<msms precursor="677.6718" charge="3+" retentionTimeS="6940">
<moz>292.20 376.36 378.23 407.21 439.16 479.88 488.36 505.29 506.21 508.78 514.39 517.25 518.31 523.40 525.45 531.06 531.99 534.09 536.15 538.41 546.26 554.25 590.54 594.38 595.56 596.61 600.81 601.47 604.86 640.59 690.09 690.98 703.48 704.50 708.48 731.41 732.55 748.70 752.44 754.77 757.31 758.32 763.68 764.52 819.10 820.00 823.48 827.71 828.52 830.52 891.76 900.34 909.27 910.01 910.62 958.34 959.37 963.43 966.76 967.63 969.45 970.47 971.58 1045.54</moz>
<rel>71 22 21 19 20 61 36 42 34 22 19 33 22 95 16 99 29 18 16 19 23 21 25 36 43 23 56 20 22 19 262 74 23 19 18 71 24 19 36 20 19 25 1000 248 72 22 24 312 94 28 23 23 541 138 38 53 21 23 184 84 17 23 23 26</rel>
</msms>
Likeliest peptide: VDYQFVAYSGAVHAFTQK
Probability: 99%
Modified residues: none; Monoisotopic mass: 2029.9898 Da; Mass error: +1.9 ppm; Intensity explained: 61%; Bond coverage: 13 of 17; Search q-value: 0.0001; Source protein: Dienelactone hydrolase (B9G79_13690, A0A1Z3NAP0); Location: 209-226; Taxon: Bdellovibrio bacteriovorus; Neutral mass: 2029.994 Da
Matched peaks:
* 376.36 = y3
* 378.23 = b3
* 479.88 = y9(2+)
* 505.29 = y4-H2O
* 523.40 = y4 or y10(2+)
* 594.38 = y5
* 604.86 = y11(2+)
* 690.09 = y13(2+)
* 731.41 = y6
* 732.55 = y6+i
* 752.44 = b6
* 763.68 = y14(2+)
* 823.48 = b7
* 827.71 = y15(2+)
* 830.52 = y7
* 909.27 = y16(2+)
* 966.76 = y17(2+)
* 1045.54 = y10

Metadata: Sample conditions: organism: Bdellovibrio bacteriovorus; material: cells; extract: sucrose gradient top fraction (soluble cytosolic proteins); method: LTQ Orbitrap Velos, CID, 120 min stepped gradient. The enzyme used for digestion was trypsin. Which fragmentation method? CID. Fragments were measured at unit resolution, so match them within 0.5 m/z.